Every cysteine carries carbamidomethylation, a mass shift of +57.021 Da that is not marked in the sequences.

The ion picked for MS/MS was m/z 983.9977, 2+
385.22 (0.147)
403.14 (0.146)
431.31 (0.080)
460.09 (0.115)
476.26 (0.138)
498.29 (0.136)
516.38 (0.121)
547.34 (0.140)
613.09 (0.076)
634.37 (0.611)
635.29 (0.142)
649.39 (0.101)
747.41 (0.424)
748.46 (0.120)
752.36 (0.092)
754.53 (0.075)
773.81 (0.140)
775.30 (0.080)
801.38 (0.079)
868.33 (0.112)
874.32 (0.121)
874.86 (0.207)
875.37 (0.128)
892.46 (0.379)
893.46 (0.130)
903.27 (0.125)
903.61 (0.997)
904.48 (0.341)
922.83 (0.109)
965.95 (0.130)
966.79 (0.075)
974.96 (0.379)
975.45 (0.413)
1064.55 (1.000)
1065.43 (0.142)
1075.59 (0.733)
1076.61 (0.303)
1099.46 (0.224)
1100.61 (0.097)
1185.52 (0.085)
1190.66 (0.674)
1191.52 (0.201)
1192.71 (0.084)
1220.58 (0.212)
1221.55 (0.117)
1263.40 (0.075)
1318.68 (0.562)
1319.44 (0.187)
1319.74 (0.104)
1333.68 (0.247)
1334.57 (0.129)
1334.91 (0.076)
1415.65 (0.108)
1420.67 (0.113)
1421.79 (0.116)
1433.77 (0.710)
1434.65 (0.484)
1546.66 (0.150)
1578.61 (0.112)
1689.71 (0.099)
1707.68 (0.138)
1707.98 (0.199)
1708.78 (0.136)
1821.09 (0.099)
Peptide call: AFTTIDKDGDGVISASELK (prob. 0.99)
Chemical formula: C85H139N21O32
Precursor mass error: -4.4 ppm
Cleavages seen: 10 of 18
Protein: EF-hand domain-containing protein (AB1Y20_013672, A0AB34IHZ3)
Residues: 611-629
Neutral mass: 1965.981 Da
Residues the ladder does not order: A1-I5, G9-D10, G11-V12, S16-E17, L18-K19
Matched peaks:
b4-H2O 403.14
y4 476.26
b5-H2O 516.38
y5 547.34
y6 634.37
y6 iso1 635.29
b6 649.39
y7 747.41
y7 iso1 748.46
b8-NH3 875.37
b8 892.46
b8 iso1 893.46
y9 903.61
y9 iso1 904.48
precursor-H2O 2+ 975.45
b10 1064.55
b10 iso1 1065.43
y11 1075.59
y11 iso1 1076.61
y12 1190.66
y12 iso1 1191.52
b12 1220.58
b12 iso1 1221.55
y13 1318.68
b13 1333.68
b13 iso1 1334.57
y14-H2O 1415.65
b14 1420.67
b14 iso1 1421.79
y14 1433.77
y14 iso1 1434.65
b17 1707.98

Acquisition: Biological source: Prymnesium parvum. Sample conditions: strain: 12B1; material: lyophilized cell pellet; extract: tryptic peptides (urea/SDS lysate). enzyme=trypsin. MS instrument: Orbitrap Fusion | fragmentation: CID. Low-resolution MS/MS; allow 0.5 m/z on fragment masses.